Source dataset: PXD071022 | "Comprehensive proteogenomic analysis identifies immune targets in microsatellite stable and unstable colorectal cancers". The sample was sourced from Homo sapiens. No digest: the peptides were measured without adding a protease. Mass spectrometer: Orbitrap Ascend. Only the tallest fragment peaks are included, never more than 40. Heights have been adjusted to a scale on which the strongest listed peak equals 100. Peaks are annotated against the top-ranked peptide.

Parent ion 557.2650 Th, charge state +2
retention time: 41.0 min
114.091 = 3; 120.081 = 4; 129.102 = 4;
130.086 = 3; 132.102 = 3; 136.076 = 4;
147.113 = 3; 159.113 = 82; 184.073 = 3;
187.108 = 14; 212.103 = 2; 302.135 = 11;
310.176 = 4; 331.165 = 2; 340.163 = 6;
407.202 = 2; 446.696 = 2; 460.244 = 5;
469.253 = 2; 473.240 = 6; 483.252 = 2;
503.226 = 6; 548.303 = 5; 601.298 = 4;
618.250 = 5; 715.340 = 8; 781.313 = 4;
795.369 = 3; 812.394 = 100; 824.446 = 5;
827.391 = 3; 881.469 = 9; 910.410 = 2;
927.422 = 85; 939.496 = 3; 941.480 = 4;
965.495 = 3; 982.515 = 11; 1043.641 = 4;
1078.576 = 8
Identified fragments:
* 147.113 = y1
* 310.176 = y2
* 473.240 = y3
* 601.298 = y4
* 715.340 = y5
* 812.394 = y6
* 927.422 = y7
* 187.108 = b2
* 302.135 = b3
* 129.102 = y1-H2O
* 130.086 = y1-NH3
* 795.369 = y6-NH3
* 159.113 = a2
* 212.103 = internal PN
* 340.163 = internal PNQ
* 503.226 = internal PNQY
* 136.076 = imm. Y
Assignment: SVDPNQYYK 99%
Mods: none; Error: +1.4 ppm; Backbone bonds with an ion: 7 of 8; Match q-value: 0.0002; Protein's organism: Homo sapiens; Observed mass: 1112.515 Da; Order not shown by the fragments: S1-V2